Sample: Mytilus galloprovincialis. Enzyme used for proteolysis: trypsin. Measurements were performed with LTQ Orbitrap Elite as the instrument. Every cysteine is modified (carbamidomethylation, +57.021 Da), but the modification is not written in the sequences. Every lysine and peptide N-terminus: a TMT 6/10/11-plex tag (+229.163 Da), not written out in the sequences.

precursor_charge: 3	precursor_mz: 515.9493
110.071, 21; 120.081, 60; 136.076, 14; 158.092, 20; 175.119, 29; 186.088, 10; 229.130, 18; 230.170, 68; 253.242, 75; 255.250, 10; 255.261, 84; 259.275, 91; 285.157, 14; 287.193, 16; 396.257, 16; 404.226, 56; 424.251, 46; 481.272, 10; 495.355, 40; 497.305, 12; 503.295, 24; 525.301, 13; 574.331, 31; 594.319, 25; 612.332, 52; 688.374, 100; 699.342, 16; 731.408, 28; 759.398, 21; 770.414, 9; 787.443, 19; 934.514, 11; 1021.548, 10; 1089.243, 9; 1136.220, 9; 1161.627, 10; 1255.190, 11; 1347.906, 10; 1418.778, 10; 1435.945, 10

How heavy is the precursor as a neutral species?
Neutral mass = 3 × (m/z − 1.00728) = 1544.826 Da.

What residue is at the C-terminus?
Arginine, R.

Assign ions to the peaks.
175.119 (y1); 404.226 (y4); 503.295 (y5); 574.331 (y6); 688.374 (y7); 787.443 (y8); 934.514 (y9); 1021.548 (y10); 287.193 (b1); 424.251 (b2); 525.301 (b3); 612.332 (b4); 759.398 (b5); 158.092 (y1-NH3); 229.130 (y2-NH3); 770.414 (y8-NH3); 594.319 (b4-H2O); 396.257 (a2); 497.305 (a3); 731.408 (a5); 186.088 (internal NA); 285.157 (internal VNA); 110.071 (imm H); 120.081 (imm F); 230.170 (intact tag)

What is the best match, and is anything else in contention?
1. GHTSFVNAVSAAR: 0.99

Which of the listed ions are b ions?
b1, b2, b3, b4 and b5.

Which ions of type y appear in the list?
y1, y4, y5, y6, y7, y8, y9 and y10.

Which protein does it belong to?
U5 small nuclear ribonucleoprotein 40 kDa protein (MGAL_10B092285A, A0A8B6GZM8), residues 137 to 149.

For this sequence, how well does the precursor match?
Expected m/z 515.9494; deviation -0.1 ppm.